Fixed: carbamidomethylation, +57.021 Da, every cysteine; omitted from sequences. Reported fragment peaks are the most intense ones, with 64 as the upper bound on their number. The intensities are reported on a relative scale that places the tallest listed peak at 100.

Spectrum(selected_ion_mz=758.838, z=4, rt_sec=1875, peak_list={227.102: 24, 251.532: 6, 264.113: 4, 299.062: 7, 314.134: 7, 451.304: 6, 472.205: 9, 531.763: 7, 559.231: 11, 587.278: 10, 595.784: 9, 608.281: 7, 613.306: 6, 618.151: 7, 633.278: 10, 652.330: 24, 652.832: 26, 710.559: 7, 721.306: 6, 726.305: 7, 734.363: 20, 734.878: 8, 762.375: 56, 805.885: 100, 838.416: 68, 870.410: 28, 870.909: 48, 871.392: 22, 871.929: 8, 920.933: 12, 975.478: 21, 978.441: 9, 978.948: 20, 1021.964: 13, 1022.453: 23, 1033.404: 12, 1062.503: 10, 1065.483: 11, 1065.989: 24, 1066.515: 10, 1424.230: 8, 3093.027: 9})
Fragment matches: 227.102 [internal PE], 314.134 [internal PES], 472.205 [b(5)], 531.763 [y(9)^2+], 587.278 [y(10)-NH3^2+], 595.784 [y(10)^2+], 613.306 [y(5)], 652.330 [y(11)^2+], 652.832 [y(11)^2+ M+1], 762.375 [y(13)^2+], 805.885 [y(14)^2+], 838.416 [y(7)], 870.410 [y(15)^2+], 870.909 [y(15)^2+ M+1], 920.933 [y(16)^2+], 975.478 [y(8)], 978.441 [y(17)^2+], 978.948 [y(17)^2+ M+1], 1021.964 [y(18)^2+], 1062.503 [y(9)], 1065.483 [y(19)^2+], 1065.989 [y(19)^2+ M+1]
Peptide call: GTPESGTSGQSSDTESGYLQSHPQHSVDR at M+1
Posterior probability: 90%
Bond coverage: 14 of 28
Protein's organism: Homo sapiens
Measured neutral mass: 3031.323 Da (M+1 peak)
Order not shown by the fragments: G1-S5, G6-Q10, G17-Y18, P23-Q24, H25-R29

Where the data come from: Origin (species): Homo sapiens. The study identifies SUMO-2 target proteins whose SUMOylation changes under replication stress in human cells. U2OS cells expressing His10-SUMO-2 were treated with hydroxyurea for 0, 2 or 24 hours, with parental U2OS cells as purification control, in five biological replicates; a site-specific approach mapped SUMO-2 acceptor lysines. The sample: strain: U2OS; treatment: untreated; time: 0 h; extract: His10-SUMO-2 conjugate purification (denaturing). Protein digestion was performed with trypsin. Precursor fragmentation: HCD.